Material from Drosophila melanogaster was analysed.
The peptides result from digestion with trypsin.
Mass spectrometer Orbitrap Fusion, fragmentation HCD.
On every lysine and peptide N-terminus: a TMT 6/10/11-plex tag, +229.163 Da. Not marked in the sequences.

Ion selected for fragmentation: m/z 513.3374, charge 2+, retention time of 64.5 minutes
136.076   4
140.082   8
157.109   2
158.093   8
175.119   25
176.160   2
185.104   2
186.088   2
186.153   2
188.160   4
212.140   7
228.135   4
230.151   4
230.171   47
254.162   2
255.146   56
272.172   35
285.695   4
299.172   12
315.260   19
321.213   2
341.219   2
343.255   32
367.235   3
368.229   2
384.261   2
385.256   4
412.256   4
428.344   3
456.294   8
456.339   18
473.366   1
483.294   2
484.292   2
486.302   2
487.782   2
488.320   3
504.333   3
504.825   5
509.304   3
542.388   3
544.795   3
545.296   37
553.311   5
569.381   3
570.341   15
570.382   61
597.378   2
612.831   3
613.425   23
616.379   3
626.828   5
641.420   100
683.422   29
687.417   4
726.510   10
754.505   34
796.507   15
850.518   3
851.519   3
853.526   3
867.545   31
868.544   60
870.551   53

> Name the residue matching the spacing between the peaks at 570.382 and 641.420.
gap=71.038; residue=alanine (A); residue mass=71.037

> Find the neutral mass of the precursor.
Take the m/z, subtract 1.00728, multiply what remains by 2, and you get 1024.660 Da.

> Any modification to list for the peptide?
None.

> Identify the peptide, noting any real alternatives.
* LINAIPR | 0.99

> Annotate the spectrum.
y1-H2O at 157.109; y1-NH3 at 158.093; y1 at 175.119; int NA at 186.088; int IN at 228.135; intact tag at 230.171; y2-H2O at 254.162; y2-NH3 at 255.146; y2 at 272.172; int INA at 299.172; a1 at 315.260; b1 at 343.255; y3-NH3 at 368.229; y3 at 385.256; int INAI at 412.256; a2 at 428.344; y4 at 456.294; b2 at 456.339; parent-H2O^2 at 504.333; parent-NH3^2 at 504.825; a3 at 542.388; y5-NH3 at 553.311; y5 at 570.341; b3 at 570.382; a4 at 613.425; b4 at 641.420; y6 at 683.422; a5 at 726.510; b5 at 754.505

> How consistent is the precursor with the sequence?
The calculated m/z comes out at 513.3371, for an error of +0.6 ppm.

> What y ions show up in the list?
y1, y2, y3, y4, y5 and y6.